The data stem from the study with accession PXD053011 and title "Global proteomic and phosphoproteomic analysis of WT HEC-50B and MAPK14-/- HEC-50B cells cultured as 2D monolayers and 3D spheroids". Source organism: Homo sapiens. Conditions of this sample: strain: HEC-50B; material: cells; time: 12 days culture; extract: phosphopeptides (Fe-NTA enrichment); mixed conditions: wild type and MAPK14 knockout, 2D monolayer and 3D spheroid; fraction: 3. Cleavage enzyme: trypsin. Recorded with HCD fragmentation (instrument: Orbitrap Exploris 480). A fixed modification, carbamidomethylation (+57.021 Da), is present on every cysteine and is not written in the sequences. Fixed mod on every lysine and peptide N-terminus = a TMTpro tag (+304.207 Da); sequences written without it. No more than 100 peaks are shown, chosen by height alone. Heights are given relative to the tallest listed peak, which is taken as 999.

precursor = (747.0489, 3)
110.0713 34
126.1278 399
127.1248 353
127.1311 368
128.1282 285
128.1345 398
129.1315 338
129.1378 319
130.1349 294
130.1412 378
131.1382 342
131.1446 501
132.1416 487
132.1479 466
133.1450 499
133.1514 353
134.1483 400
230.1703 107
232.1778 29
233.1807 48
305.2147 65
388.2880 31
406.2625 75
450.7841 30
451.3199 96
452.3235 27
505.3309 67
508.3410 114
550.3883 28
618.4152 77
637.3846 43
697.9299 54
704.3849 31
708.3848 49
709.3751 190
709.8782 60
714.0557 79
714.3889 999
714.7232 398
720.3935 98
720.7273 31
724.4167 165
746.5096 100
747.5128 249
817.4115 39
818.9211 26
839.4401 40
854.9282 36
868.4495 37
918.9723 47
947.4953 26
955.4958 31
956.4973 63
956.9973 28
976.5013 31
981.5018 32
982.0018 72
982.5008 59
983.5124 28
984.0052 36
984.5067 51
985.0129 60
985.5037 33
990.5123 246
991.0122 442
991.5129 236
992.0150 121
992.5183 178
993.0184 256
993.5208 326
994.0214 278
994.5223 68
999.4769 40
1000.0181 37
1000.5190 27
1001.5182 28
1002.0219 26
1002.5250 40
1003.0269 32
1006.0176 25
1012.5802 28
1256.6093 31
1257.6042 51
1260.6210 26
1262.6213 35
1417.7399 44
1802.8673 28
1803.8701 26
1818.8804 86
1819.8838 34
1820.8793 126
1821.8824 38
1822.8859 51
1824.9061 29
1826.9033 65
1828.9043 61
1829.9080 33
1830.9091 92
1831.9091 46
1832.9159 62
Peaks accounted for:
- 126.1278: tag reporter
- 127.1248: tag reporter
- 127.1311: tag reporter
- 128.1282: tag reporter
- 128.1345: tag reporter
- 129.1315: tag reporter
- 129.1378: tag reporter
- 130.1349: tag reporter
- 130.1412: tag reporter
- 131.1382: tag reporter
- 131.1446: tag reporter
- 132.1416: tag reporter
- 132.1479: tag reporter
- 133.1450: tag reporter
- 133.1514: tag reporter
- 134.1483: tag reporter
- 305.2147: whole tag
- 406.2625: b1
- 450.7841: b6-H3PO4^2+
- 451.3199: y1
- 452.3235: y1 iso1
- 505.3309: b2
- 508.3410: y2
- 618.4152: b3
- 637.3846: y3
- 709.3751: b10-H3PO4^2+
- 709.8782: b10-H3PO4^2+ iso1
- 714.3889: p-H3PO4^3+
- 714.7232: p-H3PO4^3+ iso1
- 724.4167: y4
- 817.4115: b12-H3PO4^2+
- 818.9211: y12-H3PO4^2+
- 839.4401: y5
- 868.4495: y13-H3PO4^2+
- 981.5018: b6-NH3
- 999.4769: y6
- 1417.7399: b10-H3PO4
Leading candidate: TVLGS[+79.9663]RELCDSEGK
Confidence in the match: 99%
Not ruled out: -
Modifications: phosphorylation on S5
Precursor mass error: +1.6 ppm
Backbone bonds with an ion: 9 of 13
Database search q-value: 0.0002
Taxon: Homo sapiens
Observed mass: 2238.125 Da
Order not fixed by the main ion series: G4-L8